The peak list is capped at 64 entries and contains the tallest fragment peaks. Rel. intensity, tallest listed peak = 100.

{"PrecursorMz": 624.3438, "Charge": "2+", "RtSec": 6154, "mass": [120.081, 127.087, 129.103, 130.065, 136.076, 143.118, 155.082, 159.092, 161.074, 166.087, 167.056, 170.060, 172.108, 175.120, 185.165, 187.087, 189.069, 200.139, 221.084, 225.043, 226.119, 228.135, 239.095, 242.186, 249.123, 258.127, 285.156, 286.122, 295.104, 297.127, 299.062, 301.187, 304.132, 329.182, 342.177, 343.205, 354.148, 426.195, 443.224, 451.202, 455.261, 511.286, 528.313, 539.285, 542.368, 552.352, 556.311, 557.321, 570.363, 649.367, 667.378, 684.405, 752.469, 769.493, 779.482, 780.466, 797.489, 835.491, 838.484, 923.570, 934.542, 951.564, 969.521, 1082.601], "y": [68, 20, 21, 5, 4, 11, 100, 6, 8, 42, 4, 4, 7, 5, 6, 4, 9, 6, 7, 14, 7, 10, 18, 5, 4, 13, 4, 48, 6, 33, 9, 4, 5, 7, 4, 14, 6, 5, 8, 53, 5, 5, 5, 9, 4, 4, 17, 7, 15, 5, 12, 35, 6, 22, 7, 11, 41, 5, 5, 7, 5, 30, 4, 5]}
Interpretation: KLTGGLNIPGMF
Posterior probability: 99%
Explained intensity: 70%
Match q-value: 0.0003
Peak identities: immonium F 120.081, int(PG-CO) 127.087, int(PG) 155.082, int(GM-CO) 161.074, y(1) 166.087, int(GM) 189.069, int(LN-CO) 200.139, int(LN) 228.135, b(2) 242.186, int(GLN) 285.156, int(PGM) 286.122, y(2) 297.127, int(LTGG) 329.182, int(GGLN) 342.177, y(3) 354.148, y(4) 451.202, a(6) 542.368, b(6)-H2O 552.352, b(6) 570.363, b(7)-NH3 667.378, b(7) 684.405, a(8) 769.493, b(8)-H2O 779.482, b(8)-NH3 780.466, b(8) 797.489, a(10) 923.570, b(10)-NH3 934.542, b(10) 951.564, b(11) 1082.601

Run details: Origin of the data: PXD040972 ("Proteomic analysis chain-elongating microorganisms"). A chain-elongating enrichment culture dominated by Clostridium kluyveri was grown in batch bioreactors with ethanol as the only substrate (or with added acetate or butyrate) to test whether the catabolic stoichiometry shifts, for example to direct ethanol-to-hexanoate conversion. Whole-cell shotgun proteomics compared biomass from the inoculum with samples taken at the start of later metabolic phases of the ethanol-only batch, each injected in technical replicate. Conditions of this sample: organism: Clostridium kluyveri-dominated enrichment culture; material: cell pellet; medium: mineral medium. Proteolysis: trypsin. The instrument in this experiment was Q Exactive; ions were fragmented by HCD.